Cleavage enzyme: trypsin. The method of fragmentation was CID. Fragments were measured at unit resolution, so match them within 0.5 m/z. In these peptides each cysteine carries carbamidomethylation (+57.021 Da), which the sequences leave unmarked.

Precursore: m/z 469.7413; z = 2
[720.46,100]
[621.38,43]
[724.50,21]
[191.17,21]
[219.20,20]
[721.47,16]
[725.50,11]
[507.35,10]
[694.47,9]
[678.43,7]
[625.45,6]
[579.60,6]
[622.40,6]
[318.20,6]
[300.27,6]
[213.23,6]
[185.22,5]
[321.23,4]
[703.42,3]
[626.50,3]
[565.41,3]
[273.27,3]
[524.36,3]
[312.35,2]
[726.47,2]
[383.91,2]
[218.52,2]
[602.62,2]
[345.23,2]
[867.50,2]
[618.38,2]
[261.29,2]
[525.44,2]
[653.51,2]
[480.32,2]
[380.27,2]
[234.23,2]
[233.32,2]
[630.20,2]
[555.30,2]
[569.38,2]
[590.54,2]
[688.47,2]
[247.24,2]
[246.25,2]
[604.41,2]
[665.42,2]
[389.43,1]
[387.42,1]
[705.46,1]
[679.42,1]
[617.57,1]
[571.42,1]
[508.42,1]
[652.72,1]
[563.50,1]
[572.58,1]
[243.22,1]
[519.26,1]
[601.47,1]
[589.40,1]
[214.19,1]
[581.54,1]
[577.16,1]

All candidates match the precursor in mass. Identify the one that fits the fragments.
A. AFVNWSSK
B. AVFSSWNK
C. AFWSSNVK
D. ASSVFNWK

Select A (AFVNWSSK). b and y ions matched to peaks: 10 for A, 5 for B, 5 for C and 3 for D.

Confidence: 0.99
Fragment annotation: a2 191.17, b2 219.20, b3-H2O 300.27, b3 318.20, y3 321.23, y4 507.35, y4 isotope 508.42, b5 618.38, y5 621.38, y5 isotope 622.40, y6-NH3 703.42, y6 720.46, y6 isotope 721.47, y7 867.50